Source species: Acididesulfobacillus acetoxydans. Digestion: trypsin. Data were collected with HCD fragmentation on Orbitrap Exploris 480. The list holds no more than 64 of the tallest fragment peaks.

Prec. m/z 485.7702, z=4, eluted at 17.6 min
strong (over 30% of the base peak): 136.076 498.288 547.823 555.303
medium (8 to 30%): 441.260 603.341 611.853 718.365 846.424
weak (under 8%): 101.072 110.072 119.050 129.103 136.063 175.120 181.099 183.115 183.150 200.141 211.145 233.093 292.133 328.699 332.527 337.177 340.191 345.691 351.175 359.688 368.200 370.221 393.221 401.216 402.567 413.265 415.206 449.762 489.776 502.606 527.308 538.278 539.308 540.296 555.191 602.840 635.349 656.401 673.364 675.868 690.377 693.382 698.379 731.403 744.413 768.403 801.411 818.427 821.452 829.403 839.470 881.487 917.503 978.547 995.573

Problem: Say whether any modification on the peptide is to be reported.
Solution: No reportable modification.

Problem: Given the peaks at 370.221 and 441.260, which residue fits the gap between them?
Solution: Observed difference: 71.039. Matching residue: alanine (A). Residue mass: 71.037.

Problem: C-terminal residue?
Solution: Arginine, symbol R.

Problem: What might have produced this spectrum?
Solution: RVGGANYQVPIEVRPER
Conf.: almost certain, 99%
Other candidates: none

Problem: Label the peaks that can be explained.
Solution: 101.072 Imm-Q; 136.076 Imm-Y; 175.120 y1; 183.150 internal PI-CO; 211.145 internal PI; 292.133 internal YQ; 328.699 y5²⁺; 332.527 y8³⁺; 340.191 internal PIE; 351.175 b7-NH3²⁺; 359.688 b7²⁺; 370.221 b4; 393.221 y6²⁺; 401.216 y3; 413.265 a5; 415.206 b8-NH3²⁺; 441.260 b5; 449.762 y7²⁺; 489.776 y8-NH3²⁺; 498.288 y8²⁺; 527.308 a6; 538.278 b6-NH3; 539.308 y4-H2O; 540.296 y4-NH3; 547.823 y9²⁺; 555.303 b6; 602.840 y10-H2O²⁺; 603.341 y10-NH3²⁺; 611.853 y10²⁺; 690.377 a7; 693.382 y11²⁺; 718.365 b7; 768.403 y6-NH3; 818.427 a8; 829.403 b8-NH3; 846.424 b8; 881.487 y7-NH3; 978.547 y8-NH3; 995.573 y8